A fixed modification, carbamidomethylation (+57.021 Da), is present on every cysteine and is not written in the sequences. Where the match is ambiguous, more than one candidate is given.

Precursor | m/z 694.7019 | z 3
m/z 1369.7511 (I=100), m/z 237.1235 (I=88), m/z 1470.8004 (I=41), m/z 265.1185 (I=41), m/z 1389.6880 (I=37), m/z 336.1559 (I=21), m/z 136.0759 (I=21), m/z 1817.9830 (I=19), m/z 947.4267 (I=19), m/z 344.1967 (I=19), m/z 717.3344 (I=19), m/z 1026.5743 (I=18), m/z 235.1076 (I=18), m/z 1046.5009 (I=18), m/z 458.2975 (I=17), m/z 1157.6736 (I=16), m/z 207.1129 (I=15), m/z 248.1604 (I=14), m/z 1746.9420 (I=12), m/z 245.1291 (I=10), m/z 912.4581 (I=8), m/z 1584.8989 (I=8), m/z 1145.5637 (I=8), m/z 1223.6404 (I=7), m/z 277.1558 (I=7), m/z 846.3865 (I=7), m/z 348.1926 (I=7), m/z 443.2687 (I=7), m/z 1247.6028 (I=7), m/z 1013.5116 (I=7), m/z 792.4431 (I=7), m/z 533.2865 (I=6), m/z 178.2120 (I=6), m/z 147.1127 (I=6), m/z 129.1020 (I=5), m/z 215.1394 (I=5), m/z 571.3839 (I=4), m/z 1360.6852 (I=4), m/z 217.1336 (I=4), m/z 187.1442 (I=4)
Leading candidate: TYAYLTPDLW[Oxidation]RDIPLTK
Confidence in the match: medium, 70%
Peak identities:
m/z 147.1127: y1
m/z 248.1604: y2
m/z 458.2975: y4
m/z 571.3839: y5
m/z 1157.6736: y9
m/z 1369.7511: y11
m/z 1470.8004: y12
m/z 792.4431: y13(2+)
m/z 1746.9420: y14
m/z 1817.9830: y15
m/z 265.1185: b2
m/z 336.1559: b3
m/z 129.1020: y1-H2O
m/z 1026.5743: y8-H2O
m/z 237.1235: a2
m/z 187.1442: int LT-CO
m/z 207.1129: int YA-CO
m/z 215.1394: int LT
m/z 235.1076: int YA
m/z 277.1558: int YL
m/z 348.1926: int AYL
m/z 136.0759: immonium Y

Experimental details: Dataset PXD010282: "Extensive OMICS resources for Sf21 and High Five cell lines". Species in the dataset: Spodoptera frugiperda and Trichoplusia ni. Proteogenomic resource study building genome assemblies and gene predictions for the insect cell lines Sf21 (Spodoptera frugiperda) and High Five (Trichoplusia ni). Deep proteomes of each cell line were acquired to validate predicted genes; there is no experimental treatment. Conditions of this sample: strain: High Five; material: cells; extract: tryptic peptides, high pH reversed-phase prefractionated; method: MaxQuant Andromeda peak list, HCD FTMS. The digesting enzyme was trypsin. Processing: isotope clusters collapsed and converted to charge 1; other peaks left as measured.